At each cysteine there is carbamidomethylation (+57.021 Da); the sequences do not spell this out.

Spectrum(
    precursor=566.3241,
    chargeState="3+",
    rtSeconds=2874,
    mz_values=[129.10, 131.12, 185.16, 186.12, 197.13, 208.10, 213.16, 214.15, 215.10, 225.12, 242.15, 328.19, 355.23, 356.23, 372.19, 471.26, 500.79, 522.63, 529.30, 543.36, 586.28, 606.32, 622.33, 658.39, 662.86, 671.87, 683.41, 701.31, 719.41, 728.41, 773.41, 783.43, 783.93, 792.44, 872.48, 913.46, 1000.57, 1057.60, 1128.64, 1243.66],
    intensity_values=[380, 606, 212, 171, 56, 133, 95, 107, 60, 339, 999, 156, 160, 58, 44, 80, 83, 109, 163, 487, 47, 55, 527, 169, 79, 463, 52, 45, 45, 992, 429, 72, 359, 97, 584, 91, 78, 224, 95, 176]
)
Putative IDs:
#1 LQLVDAGKVDDARALL [0.99]
Modifications: none
Elemental formula: C74H129N21O24
Calculated monoisotopic mass: 1695.9519 Da
Precursor mass error: -0.9 ppm
Matched intensity: 82%
Bond coverage: 12 of 15
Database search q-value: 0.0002
Protein: Leucine-rich PPR motif-containing protein, mitochondrial (LRPPRC, P42704)
Organism: Homo sapiens
Stretches of unproven order: A12-L15
Ion assignments: 242.15 = b2, 728.41 = y14++, 872.48 = y8, 622.33 = y12++, 543.36 = y5, 671.87 = y13++, 773.41 = y7, 783.93 = y15-NH3++, 225.12 = b2-NH3, 1057.60 = y10, 185.16 = internal-LV-CO, 1243.66 = y12, 186.12 = internal-GK, 658.39 = y6, 529.30 = y10++, 355.23 = b3, 328.19 = internal-LVD, 214.15 = a2, 792.44 = y15++, 213.16 = internal-LV, 1128.64 = y11, 500.79 = y9++, 662.86 = y13-H2O++, 1000.57 = y9, 783.43 = b15++, 215.10 = internal-VD, 356.23 = internal-AGKV, 719.41 = y14-H2O++, 372.19 = internal-DAGK

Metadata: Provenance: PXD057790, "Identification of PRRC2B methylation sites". The sample material stems from Homo sapiens. Recorded for this sample: strain: HEK 293T; extract: chymotrypsin digest. The peptides result from digestion with chymotrypsin. Run on Q Exactive, fragmented with HCD.